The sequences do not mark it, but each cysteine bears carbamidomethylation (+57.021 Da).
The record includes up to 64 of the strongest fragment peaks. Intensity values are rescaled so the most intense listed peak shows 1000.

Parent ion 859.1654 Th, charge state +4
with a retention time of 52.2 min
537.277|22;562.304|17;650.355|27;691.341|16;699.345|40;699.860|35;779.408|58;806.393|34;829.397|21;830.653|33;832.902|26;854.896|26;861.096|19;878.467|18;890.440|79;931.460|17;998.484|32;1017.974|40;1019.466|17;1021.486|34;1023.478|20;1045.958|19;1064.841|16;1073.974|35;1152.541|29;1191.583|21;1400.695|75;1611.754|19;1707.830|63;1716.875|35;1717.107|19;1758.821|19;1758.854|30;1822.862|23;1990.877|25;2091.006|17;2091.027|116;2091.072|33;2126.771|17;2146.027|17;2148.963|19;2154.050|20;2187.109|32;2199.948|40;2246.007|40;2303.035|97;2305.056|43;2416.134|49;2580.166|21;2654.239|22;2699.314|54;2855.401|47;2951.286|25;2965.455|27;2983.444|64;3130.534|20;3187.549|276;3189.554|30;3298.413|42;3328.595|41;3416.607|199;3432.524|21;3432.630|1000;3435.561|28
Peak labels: 537.277 = y4, 650.355 = y5 +L, 779.408 = y6 +E, 878.467 = y7 +V, 1611.754 = y13, 806.393 = y13²⁺, 1758.821 = y14 +F, 2699.314 = y22, 2855.401 = y24 +GV, 830.653 = y28⁴⁺, 1822.862 = b16, 1017.974 = b18²⁺ +PD, 691.341 = y11-H2O²⁺, 829.397 = b15-H2O²⁺, 854.896 = precursor-NH3⁴⁺
Top candidate: NMGFEGVHLDIEPHVFPDYKDN[Deamidated]VELYAQR, about even, 45% / NMGFEGVHLDIEPHVFPDYKDNVELYAQR as its M+1 isotope, about even, 40%
Neutral mass: 3432.632 Da

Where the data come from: Taxonomy: Chryseobacterium nematophagum. Experimental condition: material: culture supernatant (secreted proteins); genotype: wild type; time: overnight culture; extract: TCA precipitation. Enzyme used for proteolysis: trypsin. MS used: timsTOF HT.